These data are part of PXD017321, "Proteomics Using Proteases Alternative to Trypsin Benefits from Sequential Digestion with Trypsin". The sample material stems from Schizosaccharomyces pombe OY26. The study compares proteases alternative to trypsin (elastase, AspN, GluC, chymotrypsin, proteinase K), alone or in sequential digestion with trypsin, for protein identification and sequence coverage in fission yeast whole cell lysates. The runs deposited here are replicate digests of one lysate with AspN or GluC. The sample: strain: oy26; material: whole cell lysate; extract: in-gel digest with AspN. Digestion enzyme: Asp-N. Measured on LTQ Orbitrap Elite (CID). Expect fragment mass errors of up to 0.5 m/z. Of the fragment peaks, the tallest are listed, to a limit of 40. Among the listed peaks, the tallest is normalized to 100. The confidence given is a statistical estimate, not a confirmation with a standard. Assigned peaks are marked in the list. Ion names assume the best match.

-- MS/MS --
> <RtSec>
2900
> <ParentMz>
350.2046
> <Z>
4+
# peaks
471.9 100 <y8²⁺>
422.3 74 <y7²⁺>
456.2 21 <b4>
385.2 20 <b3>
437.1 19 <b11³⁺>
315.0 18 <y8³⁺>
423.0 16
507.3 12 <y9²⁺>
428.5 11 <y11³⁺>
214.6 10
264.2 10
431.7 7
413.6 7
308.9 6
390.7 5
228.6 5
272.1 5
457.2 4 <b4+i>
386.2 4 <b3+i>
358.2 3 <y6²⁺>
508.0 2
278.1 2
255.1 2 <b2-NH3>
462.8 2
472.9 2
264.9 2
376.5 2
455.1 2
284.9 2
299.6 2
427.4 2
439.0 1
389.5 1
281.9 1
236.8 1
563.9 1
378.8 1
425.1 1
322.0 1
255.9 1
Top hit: DRLAVQRIREAA, 99%
Monoisotopic mass: 1396.7899 Da | Error: -0.4 ppm | Explained intensity: 74% | Bond coverage: 6 of 11 | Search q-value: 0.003 | Protein match: Iron-sulfur cluster biogenesis chaperone, mitochondrial (ssc1, P22774) | Organism: Schizosaccharomyces pombe | Measured neutral mass: 1396.789 Da | Peptide ends: one end was not made by the enzyme